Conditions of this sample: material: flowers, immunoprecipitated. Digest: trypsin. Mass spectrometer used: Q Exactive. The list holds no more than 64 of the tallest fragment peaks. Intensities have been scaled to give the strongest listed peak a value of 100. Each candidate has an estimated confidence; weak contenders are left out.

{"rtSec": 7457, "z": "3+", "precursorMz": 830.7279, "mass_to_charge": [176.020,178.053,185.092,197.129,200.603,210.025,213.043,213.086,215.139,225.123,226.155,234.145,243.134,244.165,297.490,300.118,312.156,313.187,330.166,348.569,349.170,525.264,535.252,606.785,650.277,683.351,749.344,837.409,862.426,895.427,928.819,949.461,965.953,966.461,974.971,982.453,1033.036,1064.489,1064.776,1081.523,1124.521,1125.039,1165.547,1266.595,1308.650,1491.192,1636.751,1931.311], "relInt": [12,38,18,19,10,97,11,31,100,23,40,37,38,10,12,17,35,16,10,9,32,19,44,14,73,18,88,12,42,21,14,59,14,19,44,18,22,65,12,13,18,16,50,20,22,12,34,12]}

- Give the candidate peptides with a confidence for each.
  EISPDPKSPSWTTDSLVDWDSK
Confidence: 99%

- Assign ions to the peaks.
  {"215.139": "a2", "749.344": "y6", "650.277": "y5", "1064.489": "y9", "949.461": "y8", "1165.547": "y10", "535.252": "y4", "974.971": "y17^2+", "862.426": "y7", "226.155": "int(PK)", "243.134": "b2", "234.145": "y2", "312.156": "b3-H2O", "1636.751": "y14", "349.170": "y3", "213.086": "int(PD)", "225.123": "b2-H2O", "1266.595": "y11", "966.461": "y17-NH3^2+", "525.264": "int(PDPKS)", "185.092": "int(SP)", "683.351": "int(PKSPSW)", "1124.521": "y20^2+", "300.118": "int(SPD)", "313.187": "int(PKS)", "965.953": "y17-H2O^2+", "837.409": "b8-NH3", "330.166": "b3"}

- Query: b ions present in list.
  b2 and b3.

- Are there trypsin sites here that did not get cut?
  Number missed: 1, directly after K7.

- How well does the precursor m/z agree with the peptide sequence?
  With a calculated m/z of 830.7272, the error comes to +0.8 ppm.

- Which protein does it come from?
  Beta-D-glucopyranosyl abscisate beta-glucosidase (BGLU18, Q9SE50), residues 358 to 379.